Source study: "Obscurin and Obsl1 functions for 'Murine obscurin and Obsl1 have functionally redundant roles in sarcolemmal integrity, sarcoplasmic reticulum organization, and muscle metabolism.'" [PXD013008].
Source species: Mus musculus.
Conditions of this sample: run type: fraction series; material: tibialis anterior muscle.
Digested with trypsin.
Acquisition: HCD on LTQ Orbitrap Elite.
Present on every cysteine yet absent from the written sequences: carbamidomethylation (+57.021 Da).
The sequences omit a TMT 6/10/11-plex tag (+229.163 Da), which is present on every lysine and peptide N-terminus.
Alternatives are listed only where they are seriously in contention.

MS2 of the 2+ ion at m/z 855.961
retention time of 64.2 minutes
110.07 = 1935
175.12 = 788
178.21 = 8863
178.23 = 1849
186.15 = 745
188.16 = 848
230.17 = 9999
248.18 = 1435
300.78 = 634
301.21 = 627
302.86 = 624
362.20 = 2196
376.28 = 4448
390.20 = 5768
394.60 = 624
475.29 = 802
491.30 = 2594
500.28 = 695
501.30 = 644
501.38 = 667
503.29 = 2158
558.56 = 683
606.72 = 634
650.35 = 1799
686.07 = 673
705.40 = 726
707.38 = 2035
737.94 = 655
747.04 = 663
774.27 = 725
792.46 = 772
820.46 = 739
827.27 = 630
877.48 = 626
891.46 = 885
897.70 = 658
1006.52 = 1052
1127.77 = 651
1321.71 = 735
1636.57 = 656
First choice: CLFGLGEVDDK
Estimated confidence: near certain, 99%
Competing matches: none
Modified residues: only the fixed ones
Elemental formula: C70[13C]8H125N15[15N]2O23S
Calculated mass: 1709.9064 Da
Share of listed intensity explained: 56%
Cleavages seen: 9 of 10
From protein: Kelch-like protein 41 (Klhl41, A2AUC9)
Location: 389-399
Measured neutral mass: 1709.907 Da
Stretches of unproven order: V8-D9
Peak identities: 230.17 [cleaved tag], 362.20 [a1], 376.28 [y1], 390.20 [b1], 475.29 [a2], 491.30 [y2], 503.29 [b2], 650.35 [b3], 705.40 [y4], 707.38 [b4], 820.46 [b5], 877.48 [b6], 891.46 [y6], 1006.52 [b7], 1321.71 [y10]